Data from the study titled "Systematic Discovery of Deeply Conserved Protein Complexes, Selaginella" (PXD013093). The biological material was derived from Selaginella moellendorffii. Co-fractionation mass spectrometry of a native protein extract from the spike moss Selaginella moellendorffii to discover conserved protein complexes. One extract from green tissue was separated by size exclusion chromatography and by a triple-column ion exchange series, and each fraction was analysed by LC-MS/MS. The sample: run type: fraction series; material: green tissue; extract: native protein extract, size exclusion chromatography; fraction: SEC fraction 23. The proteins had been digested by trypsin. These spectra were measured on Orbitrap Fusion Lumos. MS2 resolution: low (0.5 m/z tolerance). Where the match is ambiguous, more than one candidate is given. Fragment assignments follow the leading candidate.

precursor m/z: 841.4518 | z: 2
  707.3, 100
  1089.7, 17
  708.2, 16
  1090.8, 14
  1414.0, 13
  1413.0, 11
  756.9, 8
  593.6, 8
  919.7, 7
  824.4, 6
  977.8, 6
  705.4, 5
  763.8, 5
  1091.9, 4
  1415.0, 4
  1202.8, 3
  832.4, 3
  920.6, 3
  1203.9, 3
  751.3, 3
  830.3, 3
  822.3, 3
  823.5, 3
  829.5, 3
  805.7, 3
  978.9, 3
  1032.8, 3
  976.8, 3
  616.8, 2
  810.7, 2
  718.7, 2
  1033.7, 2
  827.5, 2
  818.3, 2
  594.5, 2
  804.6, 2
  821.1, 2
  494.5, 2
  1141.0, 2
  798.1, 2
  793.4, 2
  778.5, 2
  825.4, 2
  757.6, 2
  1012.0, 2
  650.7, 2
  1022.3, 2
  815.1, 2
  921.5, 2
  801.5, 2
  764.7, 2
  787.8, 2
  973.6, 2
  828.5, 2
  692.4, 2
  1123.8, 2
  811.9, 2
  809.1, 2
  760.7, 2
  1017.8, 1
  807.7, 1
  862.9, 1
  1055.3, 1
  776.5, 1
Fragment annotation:
705.4 y5
804.6 y6 +V
919.7 y7 +D
1032.8 y8 +I
1089.7 y9 +G
1202.8 y10 +L
1413.0 y12 +PL
707.3 y12 2+
756.9 y13 2+ +V
593.6 b6
650.7 b7 +G
763.8 b8 +I
977.8 b10 +DV
594.5 b6 iso1
764.7 b8 iso1
920.6 y7 iso1
978.9 b10 iso1
1033.7 y8 iso1
1090.8 y9 iso1
1203.9 y10 iso1
ID: GLVPLLGIDVWEHAY (secure)
Mods: none; Calculated mass: 1680.8875 Da; Precursor mass error: +0.9 ppm; Bond coverage: 8 of 14; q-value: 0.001; Source protein: Superoxide dismutase (SELMODRAFT_231474, D8RG13); Species: Selaginella moellendorffii; Observed mass: 1680.889 Da; Termini: one end was not made by the enzyme; Residues the ladder does not order: G1-L2, P4-L5, W11-Y15